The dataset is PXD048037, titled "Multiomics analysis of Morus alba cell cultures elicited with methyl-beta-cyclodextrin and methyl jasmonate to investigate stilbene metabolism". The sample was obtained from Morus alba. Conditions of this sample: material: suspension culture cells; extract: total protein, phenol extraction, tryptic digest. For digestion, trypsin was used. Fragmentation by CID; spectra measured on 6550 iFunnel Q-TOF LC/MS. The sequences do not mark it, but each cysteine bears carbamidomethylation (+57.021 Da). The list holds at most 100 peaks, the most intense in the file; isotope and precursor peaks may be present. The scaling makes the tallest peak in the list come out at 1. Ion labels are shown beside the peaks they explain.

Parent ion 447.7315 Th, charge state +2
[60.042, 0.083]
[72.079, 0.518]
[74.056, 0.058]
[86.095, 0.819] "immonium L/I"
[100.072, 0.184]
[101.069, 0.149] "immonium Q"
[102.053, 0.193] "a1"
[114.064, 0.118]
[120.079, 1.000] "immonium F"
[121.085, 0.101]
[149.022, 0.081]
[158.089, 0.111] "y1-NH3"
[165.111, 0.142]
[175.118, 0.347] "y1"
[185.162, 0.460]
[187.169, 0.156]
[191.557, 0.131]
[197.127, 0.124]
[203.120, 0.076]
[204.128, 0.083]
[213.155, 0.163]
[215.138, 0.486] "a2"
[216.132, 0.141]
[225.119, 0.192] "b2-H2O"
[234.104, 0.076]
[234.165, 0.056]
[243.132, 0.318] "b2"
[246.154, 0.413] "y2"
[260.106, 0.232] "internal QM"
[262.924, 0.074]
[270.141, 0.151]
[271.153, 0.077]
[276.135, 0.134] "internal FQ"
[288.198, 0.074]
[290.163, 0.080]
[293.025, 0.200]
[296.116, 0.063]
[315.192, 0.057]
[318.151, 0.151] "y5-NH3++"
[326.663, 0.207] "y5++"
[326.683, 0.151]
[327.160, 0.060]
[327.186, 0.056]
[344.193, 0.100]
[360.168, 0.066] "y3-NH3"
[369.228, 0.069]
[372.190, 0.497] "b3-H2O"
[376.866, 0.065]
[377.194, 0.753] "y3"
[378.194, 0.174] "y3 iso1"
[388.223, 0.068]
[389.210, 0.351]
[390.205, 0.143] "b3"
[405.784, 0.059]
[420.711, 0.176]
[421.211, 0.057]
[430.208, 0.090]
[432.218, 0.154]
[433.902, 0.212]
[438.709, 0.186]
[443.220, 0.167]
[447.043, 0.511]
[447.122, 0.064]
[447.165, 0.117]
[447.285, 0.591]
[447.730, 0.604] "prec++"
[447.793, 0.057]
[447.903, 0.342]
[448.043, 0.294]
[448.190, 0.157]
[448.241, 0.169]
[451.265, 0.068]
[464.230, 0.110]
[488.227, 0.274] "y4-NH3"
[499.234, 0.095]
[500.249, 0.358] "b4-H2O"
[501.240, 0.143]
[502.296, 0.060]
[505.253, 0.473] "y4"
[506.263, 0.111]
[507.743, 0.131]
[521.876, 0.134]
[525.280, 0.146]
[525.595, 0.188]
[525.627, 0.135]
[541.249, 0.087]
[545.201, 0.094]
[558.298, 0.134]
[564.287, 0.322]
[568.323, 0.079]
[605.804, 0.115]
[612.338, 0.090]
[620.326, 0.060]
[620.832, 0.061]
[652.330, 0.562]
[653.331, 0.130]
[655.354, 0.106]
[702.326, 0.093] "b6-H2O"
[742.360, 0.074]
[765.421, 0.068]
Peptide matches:
#1 ELFQMAR (near certain, 99%)
Formula: C39H63N11O11S
Monoisotopic mass: 893.4429 Da
Cleavages seen: 5 of 6
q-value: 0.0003
Source protein: 26S protease regulatory subunit 7 (L484_017980, W9R261)
Measured neutral mass: 893.448 Da
Residues whose order the peaks leave open: E1-L2